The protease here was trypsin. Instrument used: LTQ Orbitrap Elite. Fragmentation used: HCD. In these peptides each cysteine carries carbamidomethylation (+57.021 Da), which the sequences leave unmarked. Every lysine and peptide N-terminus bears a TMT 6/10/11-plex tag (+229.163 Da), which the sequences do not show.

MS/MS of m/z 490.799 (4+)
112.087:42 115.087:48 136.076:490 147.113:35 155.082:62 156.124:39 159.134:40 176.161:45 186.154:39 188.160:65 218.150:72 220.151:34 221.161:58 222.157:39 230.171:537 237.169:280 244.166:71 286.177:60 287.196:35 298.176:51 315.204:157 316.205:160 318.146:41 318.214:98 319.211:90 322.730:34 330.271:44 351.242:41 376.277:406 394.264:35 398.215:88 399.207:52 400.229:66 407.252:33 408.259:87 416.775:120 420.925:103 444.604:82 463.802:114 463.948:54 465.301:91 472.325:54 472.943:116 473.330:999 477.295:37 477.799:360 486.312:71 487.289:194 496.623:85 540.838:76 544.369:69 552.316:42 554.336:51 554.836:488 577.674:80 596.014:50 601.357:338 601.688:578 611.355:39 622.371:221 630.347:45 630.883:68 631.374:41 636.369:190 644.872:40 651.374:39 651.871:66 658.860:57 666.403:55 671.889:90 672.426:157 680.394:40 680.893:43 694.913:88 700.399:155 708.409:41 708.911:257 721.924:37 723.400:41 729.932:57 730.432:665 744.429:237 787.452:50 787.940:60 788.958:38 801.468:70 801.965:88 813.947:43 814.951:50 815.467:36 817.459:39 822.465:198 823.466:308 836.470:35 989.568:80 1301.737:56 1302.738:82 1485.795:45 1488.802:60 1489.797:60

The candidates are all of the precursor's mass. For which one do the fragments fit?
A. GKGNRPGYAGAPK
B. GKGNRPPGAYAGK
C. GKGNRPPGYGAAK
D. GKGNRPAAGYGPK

Answer: A (GKGNRPGYAGAPK). For the b and y ions, the match counts are 16 for A, 9 for B, 10 for C and 13 for D.

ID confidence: 99%
Assigned peaks: 376.277 = y1 | 473.330 = y2 | 237.169 = y2(2+) | 544.369 = y3 | 672.426 = y5 | 989.568 = y8 | 287.196 = b1 | 322.730 = b2(2+) | 351.242 = b3(2+) | 408.259 = b4(2+) | 486.312 = b5(2+) | 680.394 = b9(2+) | 708.911 = b10(2+) | 472.943 = b10(3+) | 744.429 = b11(2+) | 496.623 = b11(3+) | 477.799 = b5-NH3(2+) | 554.836 = b7-NH3(2+) | 636.369 = b8-NH3(2+) | 671.889 = b9-NH3(2+) | 700.399 = b10-NH3(2+) | 155.082 = internal-PG | 318.146 = internal-PGY | 112.087 = immonium R-NH3 | 136.076 = immonium Y | 230.171 = whole tag | 680.893 = b9(2+) 13C